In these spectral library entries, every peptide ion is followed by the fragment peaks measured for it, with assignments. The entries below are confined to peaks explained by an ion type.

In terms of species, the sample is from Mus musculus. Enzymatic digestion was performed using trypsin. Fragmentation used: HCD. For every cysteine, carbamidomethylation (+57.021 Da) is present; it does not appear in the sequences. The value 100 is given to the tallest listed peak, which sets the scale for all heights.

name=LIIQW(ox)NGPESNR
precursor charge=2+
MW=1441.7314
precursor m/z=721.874
101.071   12 (Q immonium)
175.119   49 (y1)
199.180   100 (a2)
217.082   8 (int. ES)
227.175   96 (b2)
242.149   40 (int. IQ)
331.139   7 (int. QW(ox))
340.257   15 (b3)
355.234   12 (int. IIQ)
376.193   19 (y3)
479.209   27 (y8-H2O(2+))
543.238   20 (y9-H2O(2+))
602.287   17 (y5)
659.309   41 (y6)
712.872   11 (precursor-H2O(2+))
773.350   36 (y7)
957.414   68 (y8-H2O)
975.423   58 (y8)
1085.464   8 (y9-H2O)
1103.482   29 (y9)
1216.573   23 (y10)
END
P(correct): 0.90